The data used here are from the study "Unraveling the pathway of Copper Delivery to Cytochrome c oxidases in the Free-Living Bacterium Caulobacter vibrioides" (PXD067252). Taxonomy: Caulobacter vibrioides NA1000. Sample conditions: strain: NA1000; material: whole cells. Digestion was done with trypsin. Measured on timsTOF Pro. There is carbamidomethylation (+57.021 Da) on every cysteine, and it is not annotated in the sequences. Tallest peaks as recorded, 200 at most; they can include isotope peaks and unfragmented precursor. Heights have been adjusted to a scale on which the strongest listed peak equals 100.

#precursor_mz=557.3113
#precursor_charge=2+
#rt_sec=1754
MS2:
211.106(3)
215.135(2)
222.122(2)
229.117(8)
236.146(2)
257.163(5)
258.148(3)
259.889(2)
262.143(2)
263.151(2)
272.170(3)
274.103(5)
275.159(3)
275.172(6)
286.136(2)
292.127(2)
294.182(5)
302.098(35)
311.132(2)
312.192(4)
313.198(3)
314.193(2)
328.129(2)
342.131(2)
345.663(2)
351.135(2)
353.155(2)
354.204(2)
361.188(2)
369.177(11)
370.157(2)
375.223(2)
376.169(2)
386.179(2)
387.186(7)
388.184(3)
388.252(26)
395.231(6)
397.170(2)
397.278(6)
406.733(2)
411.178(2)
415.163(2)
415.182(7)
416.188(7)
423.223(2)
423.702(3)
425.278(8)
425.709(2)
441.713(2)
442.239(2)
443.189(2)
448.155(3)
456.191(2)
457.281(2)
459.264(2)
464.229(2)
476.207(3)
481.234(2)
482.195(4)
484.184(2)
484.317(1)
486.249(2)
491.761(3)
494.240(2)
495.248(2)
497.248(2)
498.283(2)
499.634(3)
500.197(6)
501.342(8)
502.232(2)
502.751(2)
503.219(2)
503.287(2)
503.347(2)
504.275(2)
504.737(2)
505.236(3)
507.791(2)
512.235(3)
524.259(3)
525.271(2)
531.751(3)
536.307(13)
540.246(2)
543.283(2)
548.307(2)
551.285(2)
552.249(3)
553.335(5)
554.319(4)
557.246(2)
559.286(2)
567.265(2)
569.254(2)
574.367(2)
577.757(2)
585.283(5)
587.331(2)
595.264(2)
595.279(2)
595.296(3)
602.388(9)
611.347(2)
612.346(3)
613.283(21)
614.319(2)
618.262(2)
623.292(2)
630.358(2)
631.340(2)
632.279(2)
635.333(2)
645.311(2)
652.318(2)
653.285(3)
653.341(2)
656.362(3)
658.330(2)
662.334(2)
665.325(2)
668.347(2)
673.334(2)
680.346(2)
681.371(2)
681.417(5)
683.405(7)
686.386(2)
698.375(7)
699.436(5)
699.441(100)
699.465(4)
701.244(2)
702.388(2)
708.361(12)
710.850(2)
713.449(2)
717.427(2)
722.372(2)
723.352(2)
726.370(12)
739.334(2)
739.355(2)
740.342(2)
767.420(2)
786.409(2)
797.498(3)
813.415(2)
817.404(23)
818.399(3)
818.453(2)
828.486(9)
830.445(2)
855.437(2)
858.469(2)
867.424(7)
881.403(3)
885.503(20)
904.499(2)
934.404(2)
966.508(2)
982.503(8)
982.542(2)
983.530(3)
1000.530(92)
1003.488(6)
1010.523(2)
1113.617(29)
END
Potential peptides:
1. IN[+0.9840]GEPTLLQK	secure
Modifications: deamidation on N2
Elemental formula: C49H84N12O17
Mass error: +0.3 ppm
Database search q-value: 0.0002
Protein match: DNA-directed RNA polymerase subunit beta (rpoB, B8GZW7)
Taxon: Caulobacter vibrioides
Assigned peaks:
y2	275.172
y3	388.252
y4	501.342
y5	602.388
y6	699.441
y7	828.486
y8	885.503
y9	1000.530
b2	229.117
b3	286.136
b4	415.182
b5	512.235
b6	613.283
b7	726.370
y2-H2O	257.163
y4-NH3	484.317
y9-H2O^2	491.761
b2-H2O	211.106
b4-H2O	397.170
b6-H2O	595.279
b7-H2O	708.361
a3	258.148
a4	387.186
a7	698.375
precursor-H2O^2	548.307
precursor	1113.617
int(PTL-H2O)	294.182
int(N[+0.9840]GE)	302.098
int(PTL)	312.192
int(PTLL)	425.278
int(PTLLQ)	553.335